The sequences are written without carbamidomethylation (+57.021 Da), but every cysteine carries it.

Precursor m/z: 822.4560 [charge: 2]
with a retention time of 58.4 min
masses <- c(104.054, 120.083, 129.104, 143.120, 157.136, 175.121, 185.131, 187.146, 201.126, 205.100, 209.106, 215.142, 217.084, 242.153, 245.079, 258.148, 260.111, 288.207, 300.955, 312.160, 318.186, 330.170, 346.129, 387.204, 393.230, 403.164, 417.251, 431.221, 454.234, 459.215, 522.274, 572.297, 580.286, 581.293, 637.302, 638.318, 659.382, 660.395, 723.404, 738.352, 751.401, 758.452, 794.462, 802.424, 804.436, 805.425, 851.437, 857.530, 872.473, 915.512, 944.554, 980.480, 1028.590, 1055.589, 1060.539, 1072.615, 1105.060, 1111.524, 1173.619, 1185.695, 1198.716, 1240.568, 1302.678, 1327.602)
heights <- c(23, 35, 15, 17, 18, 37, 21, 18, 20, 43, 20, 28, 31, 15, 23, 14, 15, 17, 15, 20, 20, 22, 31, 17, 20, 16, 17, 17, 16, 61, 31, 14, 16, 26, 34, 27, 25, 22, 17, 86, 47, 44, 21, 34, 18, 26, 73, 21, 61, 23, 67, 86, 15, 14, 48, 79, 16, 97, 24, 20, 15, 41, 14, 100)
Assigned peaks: 175.12 is y1 +R, 288.21 is y2 +L, 417.25 is y3 +E, 659.38 is y5 +EI, 758.45 is y6 +V, 944.55 is y8 +SV, 1072.62 is y9 +Q, 1185.70 is y10 +I, 215.14 is b2 +IT, 330.17 is b3 +D, 459.22 is b4 +E, 572.30 is b5 +I, 1055.59 is y9-NH3, 312.16 is b3-H2O, 187.15 is a2, 431.22 is a4, 346.13 is int. TDE
Likeliest peptide: ITDEIQSVVEIELR [0.99]
Modifications: none
Calculated mass: 1642.8778 Da
Explained intensity: 27%
Neutral mass: 1642.897 Da
Residues whose order the peaks leave open: I1-T2, S7-V8, E10-I11

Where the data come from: Recorded for this sample: material: bacterial cells; medium: meat simulation medium; time: exponential growth phase. Proteins were proteolysed with trypsin. Instrument: Q Exactive HF-X; fragmentation: HCD.